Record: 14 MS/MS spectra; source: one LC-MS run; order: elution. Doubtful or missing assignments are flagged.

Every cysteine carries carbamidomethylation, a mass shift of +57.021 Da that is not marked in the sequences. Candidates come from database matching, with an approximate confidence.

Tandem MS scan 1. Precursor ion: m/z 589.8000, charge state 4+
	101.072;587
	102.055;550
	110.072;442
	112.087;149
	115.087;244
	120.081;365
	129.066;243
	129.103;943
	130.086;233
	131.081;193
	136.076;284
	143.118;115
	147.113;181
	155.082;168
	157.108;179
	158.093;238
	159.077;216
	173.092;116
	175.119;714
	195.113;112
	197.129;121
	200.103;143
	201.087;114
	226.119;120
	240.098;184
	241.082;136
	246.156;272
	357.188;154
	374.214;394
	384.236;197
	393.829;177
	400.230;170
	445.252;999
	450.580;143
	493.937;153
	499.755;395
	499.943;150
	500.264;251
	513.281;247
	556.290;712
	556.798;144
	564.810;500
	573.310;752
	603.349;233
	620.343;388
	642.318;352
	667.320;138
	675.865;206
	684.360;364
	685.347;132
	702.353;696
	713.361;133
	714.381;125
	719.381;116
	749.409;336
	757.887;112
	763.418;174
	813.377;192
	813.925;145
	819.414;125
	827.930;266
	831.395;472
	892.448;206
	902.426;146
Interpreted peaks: 101.072: imm Q, 102.055: imm E, 112.087: imm R-17, 131.081: internal SA-28, 157.108: y1-18, 158.093: y1-17, 159.077: internal SA, 173.092: internal EA-28, 175.119: y1, 200.103: internal QA, 201.087: internal EA, 246.156: y2, 357.188: b6(2+), 374.214: y3, 384.236: b3, 445.252: y4, 499.755: b8(2+), 513.281: b4, 556.290: b9(2+), 573.310: y5, 620.343: b10(2+), 642.318: b5, 675.865: b11-17(2+), 702.353: y6, 713.361: b6, 719.381: b12-17(2+), 763.418: b13(2+), 813.377: y7-18, 813.925: y14-17(2+), 819.414: b14-17(2+), 827.930: b14(2+), 831.395: y7, 892.448: b15(2+), 902.426: y8
Match: RQVEEAERLKQSAEEQAQAR
ID confidence: probable, 90%

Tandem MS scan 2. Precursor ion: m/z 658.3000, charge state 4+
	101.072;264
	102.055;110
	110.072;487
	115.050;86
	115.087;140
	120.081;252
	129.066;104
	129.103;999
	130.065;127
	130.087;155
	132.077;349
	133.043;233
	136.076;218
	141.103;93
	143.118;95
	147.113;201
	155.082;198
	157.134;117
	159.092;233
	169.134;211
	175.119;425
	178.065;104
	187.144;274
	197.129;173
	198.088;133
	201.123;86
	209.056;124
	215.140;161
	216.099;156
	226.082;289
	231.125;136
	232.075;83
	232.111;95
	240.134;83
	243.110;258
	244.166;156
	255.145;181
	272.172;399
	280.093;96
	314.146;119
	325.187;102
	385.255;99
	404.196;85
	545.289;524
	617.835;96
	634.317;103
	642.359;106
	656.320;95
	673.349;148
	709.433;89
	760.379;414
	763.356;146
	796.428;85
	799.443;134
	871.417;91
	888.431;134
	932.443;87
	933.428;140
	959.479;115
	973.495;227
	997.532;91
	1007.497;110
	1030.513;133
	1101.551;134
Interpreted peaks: 101.072: imm Q, 102.055: imm E, 110.072: imm H, 133.043: imm C(cam), 159.092: imm W, 175.119: y1, 226.082: b2-17, 243.110: b2, 255.145: y2-17, 272.172: y2, 314.146: b3, 385.255: y3, 545.289: y4, 656.320: y5-17, 673.349: y5, 760.379: y6, 871.417: y7-17, 888.431: y7, 959.479: y8, 1030.513: y9, 1101.551: y10
Match: NQACCVQSEKHWAAAQSQCLPR as its M+1 isotope
ID confidence: probable, 85%
Other possibilities: anything else (unlikely, 15%)

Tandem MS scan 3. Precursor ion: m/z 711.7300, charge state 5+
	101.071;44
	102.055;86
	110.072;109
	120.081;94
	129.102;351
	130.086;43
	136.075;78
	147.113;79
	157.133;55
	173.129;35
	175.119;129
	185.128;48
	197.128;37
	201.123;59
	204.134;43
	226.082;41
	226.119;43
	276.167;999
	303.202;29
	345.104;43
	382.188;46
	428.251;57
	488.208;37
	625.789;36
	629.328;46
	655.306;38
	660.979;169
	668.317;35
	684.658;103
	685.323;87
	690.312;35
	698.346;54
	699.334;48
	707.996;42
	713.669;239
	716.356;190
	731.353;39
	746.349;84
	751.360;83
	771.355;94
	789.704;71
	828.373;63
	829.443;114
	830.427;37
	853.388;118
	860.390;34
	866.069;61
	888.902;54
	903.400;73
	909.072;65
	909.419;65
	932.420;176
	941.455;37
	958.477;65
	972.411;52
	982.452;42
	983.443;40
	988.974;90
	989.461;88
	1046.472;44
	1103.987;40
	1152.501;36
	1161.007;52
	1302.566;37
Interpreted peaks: 102.055: imm E, 110.072: imm H, 120.081: imm F, 157.133: internal AL-28, 173.129: internal SL-28, 175.119: y1, 185.128: internal AL, 201.123: internal SL, 226.119: y5(3+), 276.167: y2, 382.188: y6(2+), 428.251: b4, 488.208: internal SRED, 625.789: y10(2+), 629.328: b6, 660.979: y17(3+), 684.658: y18(3+), 685.323: y11-18(2+), 698.346: b7-18, 699.334: b7-17, 713.669: y19(3+), 716.356: b7, 746.349: y6-17, 751.360: y20(3+), 771.355: y13(2+), 789.704: y21(3+), 829.443: b8, 909.419: y24(3+), 941.455: b9-17, 958.477: b9, 982.452: y17-17(2+), 989.461: y8
Match: KALDSNSLEN[Deamidated]DDLSAPGREPGHFNPESREDTR
ID confidence: possible, 45%
Other possibilities: KALDSNSLENDDLSAPGREPGHFNPESREDTR as its M+1 isotope (possible, 45%)
Either deamidation, or the instrument picked a heavier isotope.

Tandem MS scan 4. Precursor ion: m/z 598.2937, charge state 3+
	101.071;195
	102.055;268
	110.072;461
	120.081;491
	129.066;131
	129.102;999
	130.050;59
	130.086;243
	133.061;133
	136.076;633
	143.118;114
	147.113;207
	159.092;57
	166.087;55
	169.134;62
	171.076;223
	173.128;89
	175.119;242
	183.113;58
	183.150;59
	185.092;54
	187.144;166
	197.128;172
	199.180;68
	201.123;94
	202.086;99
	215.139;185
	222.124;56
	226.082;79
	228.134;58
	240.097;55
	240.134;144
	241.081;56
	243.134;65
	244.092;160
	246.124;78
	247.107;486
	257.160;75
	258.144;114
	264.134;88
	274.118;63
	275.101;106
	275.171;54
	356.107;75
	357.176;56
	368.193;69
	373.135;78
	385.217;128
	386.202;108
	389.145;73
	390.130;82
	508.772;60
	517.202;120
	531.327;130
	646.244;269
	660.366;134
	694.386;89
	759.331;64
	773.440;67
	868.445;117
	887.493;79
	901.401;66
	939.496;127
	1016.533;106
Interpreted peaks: 101.071: a1, 102.055: imm E, 129.102: y1-18, 130.086: y1-17, 136.076: imm Y, 147.113: y1, 257.160: y2-18, 258.144: y2-17, 264.134: a2, 274.118: b2-18, 275.101: b2-17, 275.171: y2, 357.176: internal IEN, 373.135: internal DQE, 385.217: y3-18, 386.202: y3-17, 389.145: b3-18, 390.130: b3-17, 508.772: y8(2+), 517.202: b4-18, 531.327: y4, 646.244: b5-18, 660.366: y5, 759.331: b6-18, 887.493: y7, 1016.533: y8
Match: QYDQEIENLEKQQK
ID confidence: confident, 99%

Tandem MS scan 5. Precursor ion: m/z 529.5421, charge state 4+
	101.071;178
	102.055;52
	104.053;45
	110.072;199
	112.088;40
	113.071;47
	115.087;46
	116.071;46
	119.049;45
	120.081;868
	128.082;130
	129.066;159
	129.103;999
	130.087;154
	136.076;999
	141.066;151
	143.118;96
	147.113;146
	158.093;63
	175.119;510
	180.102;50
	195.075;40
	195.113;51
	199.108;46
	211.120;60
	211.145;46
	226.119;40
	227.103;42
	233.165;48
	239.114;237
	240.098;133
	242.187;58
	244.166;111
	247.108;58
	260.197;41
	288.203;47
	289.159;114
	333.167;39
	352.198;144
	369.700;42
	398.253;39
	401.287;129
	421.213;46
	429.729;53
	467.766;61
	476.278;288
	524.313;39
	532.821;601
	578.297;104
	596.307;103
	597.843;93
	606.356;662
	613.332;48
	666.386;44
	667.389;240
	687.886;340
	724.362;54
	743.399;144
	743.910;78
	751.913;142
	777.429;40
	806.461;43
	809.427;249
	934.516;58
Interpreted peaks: 101.071: a1, 102.055: imm E, 110.072: imm H, 112.088: imm R-17, 120.081: imm F, 136.076: imm Y, 158.093: y1-17, 175.119: y1, 239.114: b2-18, 240.098: b2-17, 242.187: internal LK, 288.203: y2, 352.198: b3-18, 398.253: internal LQR, 401.287: y3, 467.766: y7-17(2+), 476.278: y7(2+), 532.821: y8(2+), 596.307: b5-17, 597.843: y9-17(2+), 606.356: y9(2+), 613.332: b5, 667.389: y5, 687.886: y10(2+), 724.362: b6-17, 743.399: y11-17(2+), 751.913: y11(2+), 806.461: y6-17, 809.427: y12(2+), 934.516: y7-17
Match: QQLKDQYFLQRHELLR
ID confidence: confident, 99%

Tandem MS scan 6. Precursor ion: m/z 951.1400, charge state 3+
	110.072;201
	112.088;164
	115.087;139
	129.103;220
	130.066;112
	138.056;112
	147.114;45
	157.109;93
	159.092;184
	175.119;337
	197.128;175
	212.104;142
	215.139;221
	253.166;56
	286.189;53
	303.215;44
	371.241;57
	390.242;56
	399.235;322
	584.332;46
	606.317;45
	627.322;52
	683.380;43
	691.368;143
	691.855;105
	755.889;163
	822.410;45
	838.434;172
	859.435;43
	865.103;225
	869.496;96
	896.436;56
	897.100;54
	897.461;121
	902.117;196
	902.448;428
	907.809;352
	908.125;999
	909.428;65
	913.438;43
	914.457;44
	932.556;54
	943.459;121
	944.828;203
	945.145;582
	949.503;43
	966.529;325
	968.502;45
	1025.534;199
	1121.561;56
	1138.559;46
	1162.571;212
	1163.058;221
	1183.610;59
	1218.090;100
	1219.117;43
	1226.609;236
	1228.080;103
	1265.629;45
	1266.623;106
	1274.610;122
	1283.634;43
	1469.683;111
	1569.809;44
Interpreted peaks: 110.072: imm H, 112.088: imm R-17, 129.103: y1-18, 147.114: y1, 159.092: imm W, 215.139: a2, 286.189: y2-17, 303.215: y2, 371.241: a3, 399.235: b3, 584.332: y5, 606.317: b10(2+), 691.368: y11(2+), 755.889: y12(2+), 897.461: b8, 913.438: y14(2+), 945.145: prec-17(3+), 949.503: y8-17, 966.529: y8, 1025.534: b9, 1218.090: y20-17(2+), 1226.609: y20(2+), 1265.629: y10-17, 1266.623: y10-17+i, 1274.610: b21(2+), 1469.683: b12
Match: EIRPNSTVQWEEVCRPWVSGHRK as its M+1 isotope
ID confidence: probable, 85%
Other possibilities: anything else (unlikely, 15%)

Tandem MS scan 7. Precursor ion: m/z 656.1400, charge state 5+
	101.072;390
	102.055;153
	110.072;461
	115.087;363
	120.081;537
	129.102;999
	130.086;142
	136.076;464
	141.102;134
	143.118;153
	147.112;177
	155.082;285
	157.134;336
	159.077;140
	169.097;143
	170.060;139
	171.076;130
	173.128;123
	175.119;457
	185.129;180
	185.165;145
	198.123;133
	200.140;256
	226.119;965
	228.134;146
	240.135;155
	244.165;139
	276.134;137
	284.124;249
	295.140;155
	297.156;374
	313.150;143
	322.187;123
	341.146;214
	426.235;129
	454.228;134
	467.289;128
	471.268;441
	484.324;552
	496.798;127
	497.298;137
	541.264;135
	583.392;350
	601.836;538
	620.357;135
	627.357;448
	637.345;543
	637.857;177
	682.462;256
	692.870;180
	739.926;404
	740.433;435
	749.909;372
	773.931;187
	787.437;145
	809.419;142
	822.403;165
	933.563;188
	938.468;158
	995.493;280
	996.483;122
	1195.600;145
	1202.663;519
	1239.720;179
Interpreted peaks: 101.072: imm Q, 102.055: imm E, 110.072: imm H, 120.081: b2-17(2+), 175.119: y1, 226.119: internal APG, 284.124: internal PGE, 295.140: internal SPQ-18, 297.156: internal APQ, 313.150: internal SPQ, 341.146: internal PGEG, 426.235: internal ISPQ, 454.228: internal PGEGI, 467.289: y8(2+), 471.268: b5, 484.324: y4, 541.264: internal PGEGIS, 583.392: y5, 601.836: y11(2+), 682.462: y6, 692.870: y13-17(2+), 749.909: y14(2+), 809.419: b9, 933.563: y8, 938.468: b10, 995.493: b11, 1195.600: b13, 1202.663: y11
Match: RVASGPSPGEGISPQSAQ[Deamidated]APQAPGDNHVVPVLR
ID confidence: possible, 40%
Other possibilities: RVASGPSPGEGISPQ[Deamidated]SAQAPQAPGDNHVVPVLR (possible, 40%); RVASGPSPGEGISPQSAQAPQAPGDNHVVPVLR as its M+1 isotope (unlikely, 10%)

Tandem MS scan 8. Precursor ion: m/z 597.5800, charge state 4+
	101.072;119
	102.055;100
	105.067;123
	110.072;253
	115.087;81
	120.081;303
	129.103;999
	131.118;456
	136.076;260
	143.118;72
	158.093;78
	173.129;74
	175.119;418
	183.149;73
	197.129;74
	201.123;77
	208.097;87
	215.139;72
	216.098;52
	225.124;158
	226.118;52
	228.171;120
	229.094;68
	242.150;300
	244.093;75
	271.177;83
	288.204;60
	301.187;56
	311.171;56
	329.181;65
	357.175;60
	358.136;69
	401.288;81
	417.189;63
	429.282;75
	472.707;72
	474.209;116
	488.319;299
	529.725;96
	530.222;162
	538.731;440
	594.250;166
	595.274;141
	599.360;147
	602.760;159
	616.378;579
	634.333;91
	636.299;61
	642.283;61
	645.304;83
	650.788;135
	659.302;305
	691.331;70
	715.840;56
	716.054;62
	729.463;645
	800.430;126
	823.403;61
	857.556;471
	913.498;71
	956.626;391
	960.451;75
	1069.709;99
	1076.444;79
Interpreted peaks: 101.072: imm Q, 102.055: imm E, 110.072: imm H, 120.081: imm F, 136.076: imm Y, 158.093: y1-17, 173.129: internal SL-28, 175.119: y1, 201.123: internal SL, 216.098: internal QS, 225.124: b2-17, 228.171: internal VK, 229.094: internal NN, 242.150: b2, 244.093: internal NE, 271.177: y2-17, 288.204: y2, 311.171: internal IQS-18, 329.181: internal IQS, 357.175: internal NEI, 358.136: internal NNE, 401.288: y3, 429.282: y7(2+), 488.319: y4, 616.378: y5, 650.788: b10-17(2+), 659.302: b10(2+), 715.840: b11(2+), 729.463: y6, 823.403: b6, 857.556: y7, 956.626: y8, 1069.709: y9
Match: LQYFRDHNNEIVKIQSLLR as its M+1 isotope
ID confidence: probable, 90%

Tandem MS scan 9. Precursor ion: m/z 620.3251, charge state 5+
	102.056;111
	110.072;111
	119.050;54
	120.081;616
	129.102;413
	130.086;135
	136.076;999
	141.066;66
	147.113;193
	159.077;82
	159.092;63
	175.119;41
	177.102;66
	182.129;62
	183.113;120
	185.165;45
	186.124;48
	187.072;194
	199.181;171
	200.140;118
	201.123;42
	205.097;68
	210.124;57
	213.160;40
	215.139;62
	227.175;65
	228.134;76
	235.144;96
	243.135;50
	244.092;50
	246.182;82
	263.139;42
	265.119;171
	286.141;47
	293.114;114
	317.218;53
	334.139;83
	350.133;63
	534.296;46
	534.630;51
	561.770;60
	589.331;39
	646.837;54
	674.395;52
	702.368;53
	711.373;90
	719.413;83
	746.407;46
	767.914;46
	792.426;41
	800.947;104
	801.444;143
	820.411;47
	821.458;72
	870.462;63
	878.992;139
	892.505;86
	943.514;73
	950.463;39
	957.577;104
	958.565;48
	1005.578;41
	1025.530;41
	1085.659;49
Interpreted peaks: 102.056: imm E, 110.072: imm H, 120.081: imm F, 129.102: y1-18, 130.086: y1-17, 136.076: imm Y, 147.113: y1, 159.077: internal GE-28, 177.102: internal GF-28, 186.124: internal KG, 187.072: internal GE, 199.181: a2, 200.140: internal IN-28, 205.097: internal GF, 227.175: b2, 228.134: internal IN, 235.144: internal VY-28, 244.092: internal GEG, 246.182: y2, 263.139: internal VY, 265.119: internal YT, 286.141: internal GEV, 293.114: internal YE, 317.218: y3, 334.139: internal EGF, 350.133: internal YEG, 534.296: y14(3+), 534.630: y14(3+)+i, 719.413: y13(2+), 792.426: y14-17(2+), 800.947: y14(2+), 801.444: y14(2+)+i, 870.462: y16-17(2+), 878.992: y16(2+), 943.514: y17(2+), 950.463: b9, 957.577: y9, 1085.659: y10
Match: ILGEGFFGEVYEGVYTNHKGEKINVAVK
ID confidence: probable, 90%

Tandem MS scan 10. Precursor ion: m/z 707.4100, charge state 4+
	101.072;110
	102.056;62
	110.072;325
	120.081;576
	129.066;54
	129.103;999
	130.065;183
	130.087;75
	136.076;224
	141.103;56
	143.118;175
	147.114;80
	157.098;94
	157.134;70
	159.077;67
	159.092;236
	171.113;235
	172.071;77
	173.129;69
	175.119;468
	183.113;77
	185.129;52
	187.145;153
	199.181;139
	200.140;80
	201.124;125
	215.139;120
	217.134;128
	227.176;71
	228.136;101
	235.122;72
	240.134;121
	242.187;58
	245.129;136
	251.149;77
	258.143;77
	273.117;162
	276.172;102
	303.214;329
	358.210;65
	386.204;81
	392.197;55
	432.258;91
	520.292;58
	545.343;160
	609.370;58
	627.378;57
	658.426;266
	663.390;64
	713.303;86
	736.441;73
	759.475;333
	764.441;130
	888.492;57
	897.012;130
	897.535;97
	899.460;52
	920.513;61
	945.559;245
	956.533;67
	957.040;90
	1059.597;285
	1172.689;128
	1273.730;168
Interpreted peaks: 102.056: imm E, 110.072: imm H, 120.081: imm F, 129.103: internal GV-28, 143.118: a2, 157.098: internal GV, 159.077: internal TG, 159.092: imm W, 171.113: b2, 172.071: internal GN, 173.129: internal VT-28, 175.119: y1, 183.113: internal VT-18, 187.145: internal TI-28, 199.181: internal LL-28, 200.140: internal NI-28, 201.124: internal VT, 215.139: internal TI, 217.134: internal PF-28, 227.176: internal LL, 228.136: internal NI, 240.134: internal EK-18, 242.187: a3, 245.129: internal PF, 251.149: internal IH, 258.143: internal EK, 276.172: internal FK, 303.214: y2, 386.204: internal TGNI, 392.197: internal PFF, 432.258: y3, 520.292: internal PFFK, 545.343: y4, 658.426: y5, 759.475: y6, 888.492: y14-17(2+), 897.012: y14(2+), 945.559: y7, 956.533: y15-18(2+), 957.040: y15-18(2+)+i, 1059.597: y8, 1172.689: y9, 1273.730: y10
Match: LGVTGNIKIHPFFKTINWTLLEKR as its M+1 isotope
ID confidence: probable, 85%
Other possibilities: LGVTGN[Deamidated]IKIHPFFKTINWTLLEKR (unlikely, 5%)
Either deamidation, or the instrument picked a heavier isotope.

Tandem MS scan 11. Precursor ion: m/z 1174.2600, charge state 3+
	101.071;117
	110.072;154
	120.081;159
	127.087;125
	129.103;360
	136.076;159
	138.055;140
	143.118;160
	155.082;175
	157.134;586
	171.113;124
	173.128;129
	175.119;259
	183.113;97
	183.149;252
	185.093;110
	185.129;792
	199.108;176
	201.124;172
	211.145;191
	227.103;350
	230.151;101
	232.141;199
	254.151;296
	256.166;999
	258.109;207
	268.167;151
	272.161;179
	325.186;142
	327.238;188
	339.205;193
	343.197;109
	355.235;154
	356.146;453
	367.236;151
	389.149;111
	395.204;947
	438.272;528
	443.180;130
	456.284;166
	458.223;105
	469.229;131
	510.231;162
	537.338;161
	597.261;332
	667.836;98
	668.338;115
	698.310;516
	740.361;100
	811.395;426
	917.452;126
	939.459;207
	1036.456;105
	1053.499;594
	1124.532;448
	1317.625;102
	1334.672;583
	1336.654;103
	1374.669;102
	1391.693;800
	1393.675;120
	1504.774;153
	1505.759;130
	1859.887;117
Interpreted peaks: 101.071: imm Q, 127.087: internal GP-28, 136.076: imm Y, 143.118: internal AV-28, 155.082: internal GP, 157.134: a2, 171.113: internal AV, 173.128: internal VT-28, 175.119: y1, 183.113: internal VT-18, 183.149: internal PL-28, 185.093: internal SP, 185.129: b2, 199.108: internal PE-28, 201.124: internal VT, 211.145: internal PL, 227.103: internal PE, 230.151: internal TK, 232.141: y2, 254.151: internal AVT-18, 256.166: b3, 258.109: internal QE, 268.167: internal LGP, 272.161: internal AVT, 325.186: internal QLT-18, 327.238: a4, 339.205: internal GPLA, 343.197: internal QLT, 355.235: b4, 356.146: internal PEE, 389.149: internal QEM, 395.204: y3, 438.272: b5-18, 443.180: internal SPEE, 456.284: b5, 458.223: internal TVQE, 469.229: internal PEEL, 510.231: y4, 537.338: b6-18, 597.261: y5, 667.836: y12(2+), 668.338: y12(2+)+i, 698.310: y6, 811.395: y7, 939.459: y8, 1053.499: y9, 1124.532: y10, 1334.672: y12, 1374.669: y13-17, 1391.693: y13, 1504.774: y14, 1505.759: b29(2+)
Match: AIAVTVQEMVTKSNTSPEELGPLANQLTSDYGR as its M+1 isotope
ID confidence: probable, 85%
Other possibilities: anything else (unlikely, 15%)

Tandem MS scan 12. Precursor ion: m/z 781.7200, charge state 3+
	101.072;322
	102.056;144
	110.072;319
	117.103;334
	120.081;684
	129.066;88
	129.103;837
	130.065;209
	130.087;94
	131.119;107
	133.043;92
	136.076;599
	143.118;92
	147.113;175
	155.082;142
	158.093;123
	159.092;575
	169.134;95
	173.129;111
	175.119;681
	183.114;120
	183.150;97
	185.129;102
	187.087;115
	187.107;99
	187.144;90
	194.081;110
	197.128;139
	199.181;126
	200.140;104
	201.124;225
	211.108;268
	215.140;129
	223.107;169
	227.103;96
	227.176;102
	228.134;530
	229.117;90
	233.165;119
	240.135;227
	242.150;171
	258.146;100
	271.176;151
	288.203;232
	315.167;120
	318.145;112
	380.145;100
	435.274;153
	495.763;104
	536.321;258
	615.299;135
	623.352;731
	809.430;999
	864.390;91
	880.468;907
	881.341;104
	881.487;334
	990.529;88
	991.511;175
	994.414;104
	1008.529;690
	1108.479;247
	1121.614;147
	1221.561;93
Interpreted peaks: 101.072: imm Q, 102.056: imm E, 120.081: imm F, 136.076: imm Y, 158.093: y1-17, 159.092: imm W, 175.119: y1, 199.181: internal LL-28, 200.140: a2, 201.124: internal DL-28, 211.108: b2-17, 227.176: internal LL, 228.134: b2, 229.117: internal DL, 240.135: internal EK-18, 242.150: internal LQ, 258.146: internal EK, 271.176: y2-17, 288.203: y2, 315.167: b3, 380.145: internal SYE, 435.274: y3, 495.763: y8-18(2+), 536.321: y4, 623.352: y5, 809.430: y6, 880.468: y7, 1008.529: y8, 1108.479: b9, 1121.614: y9, 1221.561: b10
Match: VQSYEKEEDLLQAWSTFIR as its M+1 isotope
ID confidence: probable, 90%

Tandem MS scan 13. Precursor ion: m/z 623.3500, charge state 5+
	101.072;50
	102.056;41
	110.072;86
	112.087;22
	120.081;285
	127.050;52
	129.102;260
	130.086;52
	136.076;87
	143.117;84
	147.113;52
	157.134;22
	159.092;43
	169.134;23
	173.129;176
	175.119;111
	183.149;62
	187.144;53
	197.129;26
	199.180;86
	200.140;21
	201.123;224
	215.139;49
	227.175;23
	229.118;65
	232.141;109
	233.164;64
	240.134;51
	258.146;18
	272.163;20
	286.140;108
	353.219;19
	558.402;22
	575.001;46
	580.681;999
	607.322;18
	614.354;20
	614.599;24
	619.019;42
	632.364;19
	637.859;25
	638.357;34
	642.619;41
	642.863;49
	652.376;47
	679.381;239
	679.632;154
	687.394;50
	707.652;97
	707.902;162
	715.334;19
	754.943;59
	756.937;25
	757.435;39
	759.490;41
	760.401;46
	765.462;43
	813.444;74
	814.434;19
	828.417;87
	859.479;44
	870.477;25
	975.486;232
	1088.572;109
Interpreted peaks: 102.056: imm E, 112.087: imm R-17, 120.081: imm F, 175.119: y1, 232.141: y2, 258.146: a3, 286.140: b3, 580.681: y15(3+), 619.019: y16(3+), 637.859: y11(2+), 638.357: y11(2+)+i, 652.376: internal PIRVGE, 687.394: y12(2+), 756.937: y13-17(2+), 757.435: y13-17(2+)+i, 760.401: y6-17, 765.462: y13(2+), 859.479: y7-17, 870.477: b15(2+)
Match: GDLLFLTNRVEDPIRVGEIVVFRIEGR
ID confidence: probable, 90%

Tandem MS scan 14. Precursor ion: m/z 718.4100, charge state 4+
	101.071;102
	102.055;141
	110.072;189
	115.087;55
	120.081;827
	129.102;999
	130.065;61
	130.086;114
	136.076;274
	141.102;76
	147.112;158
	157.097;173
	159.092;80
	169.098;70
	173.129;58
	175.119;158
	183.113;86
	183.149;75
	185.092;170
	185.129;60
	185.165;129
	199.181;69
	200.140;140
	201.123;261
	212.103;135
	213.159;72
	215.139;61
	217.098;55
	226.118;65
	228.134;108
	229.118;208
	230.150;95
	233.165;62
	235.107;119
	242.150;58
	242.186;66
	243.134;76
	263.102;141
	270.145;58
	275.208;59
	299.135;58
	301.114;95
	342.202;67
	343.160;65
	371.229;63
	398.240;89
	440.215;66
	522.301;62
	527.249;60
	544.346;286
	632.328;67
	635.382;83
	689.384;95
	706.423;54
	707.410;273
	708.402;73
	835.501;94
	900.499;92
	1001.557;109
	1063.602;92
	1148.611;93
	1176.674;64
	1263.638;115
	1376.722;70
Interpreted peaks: 102.055: imm E, 129.102: y1-18, 130.086: y1-17, 136.076: imm Y, 147.112: y1, 157.097: a2, 185.092: b2, 270.145: internal PAT, 275.208: y2, 299.135: b3, 342.202: internal LDL, 343.160: internal NLD, 371.229: internal EIK, 398.240: internal PATK, 440.215: internal PNLD, 527.249: b5, 544.346: y5, 707.410: y6, 835.501: y7
Match: SPNLDLVETEIKELILDIKYPATKK
ID confidence: probable, 90%

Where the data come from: The sample derives from Homo sapiens. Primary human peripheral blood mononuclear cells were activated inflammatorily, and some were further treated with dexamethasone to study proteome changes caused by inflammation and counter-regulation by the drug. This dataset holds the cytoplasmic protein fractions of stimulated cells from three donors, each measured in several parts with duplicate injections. Experimental condition: material: peripheral blood mononuclear cells; treatment: inflammatory stimulation; extract: cytoplasmic protein fraction; method: Q Exactive, shotgun LC-MS/MS. The protease here was trypsin. These are HCD spectra.